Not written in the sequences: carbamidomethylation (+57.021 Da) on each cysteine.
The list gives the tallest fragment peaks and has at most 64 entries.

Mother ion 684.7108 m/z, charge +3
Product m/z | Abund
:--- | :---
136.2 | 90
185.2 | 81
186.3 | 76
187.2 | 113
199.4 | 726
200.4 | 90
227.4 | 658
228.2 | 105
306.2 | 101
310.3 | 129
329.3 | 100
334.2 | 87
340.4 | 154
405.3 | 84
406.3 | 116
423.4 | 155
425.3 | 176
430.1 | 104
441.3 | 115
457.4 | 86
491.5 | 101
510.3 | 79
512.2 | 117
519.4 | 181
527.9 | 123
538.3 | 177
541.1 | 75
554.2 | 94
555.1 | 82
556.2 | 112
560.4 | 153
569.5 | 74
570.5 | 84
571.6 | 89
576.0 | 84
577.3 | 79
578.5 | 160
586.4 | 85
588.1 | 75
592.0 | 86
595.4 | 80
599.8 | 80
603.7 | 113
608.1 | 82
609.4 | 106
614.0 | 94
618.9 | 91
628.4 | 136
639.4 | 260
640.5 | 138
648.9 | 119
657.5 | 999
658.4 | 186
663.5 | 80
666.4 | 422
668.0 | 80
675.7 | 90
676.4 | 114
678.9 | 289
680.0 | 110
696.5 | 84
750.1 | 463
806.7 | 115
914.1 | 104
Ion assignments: 657.5 [y7]; 199.4 [a2]; 227.4 [b2]; 750.1 [y14(2+)]; 678.9 [parent-H2O(3+)]; 639.4 [y7-H2O]; 658.4 [y7 isotope]; 578.5 [y11(2+)]; 423.4 [b4-H2O]; 340.4 [b3]; 560.4 [y6]; 527.9 [y10(2+)]; 406.3 [y4]; 806.7 [y15(2+)]; 329.3 [y7(2+)]; 569.5 [y11-H2O(2+)]
Proposed peptide: IILTLEDVTFLHPPGGSSR (very high, 99%)
Formula: C93H150N24O28
Monoisotopic mass: 2051.1051 Da
Precursor mass error: +2.6 ppm
Share of listed intensity explained: 48%
Backbone bonds with an ion: 9 of 18
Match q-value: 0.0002

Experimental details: Derived from Mus musculus. Sample conditions: material: retina; genotype: RhoP23H/WT heterozygous; health: retinitis pigmentosa model (autosomal dominant). Proteolysis: trypsin. The spectra come from Orbitrap Fusion Lumos, and fragmentation was by HCD. Fragments were measured at unit resolution, so match them within 0.5 m/z.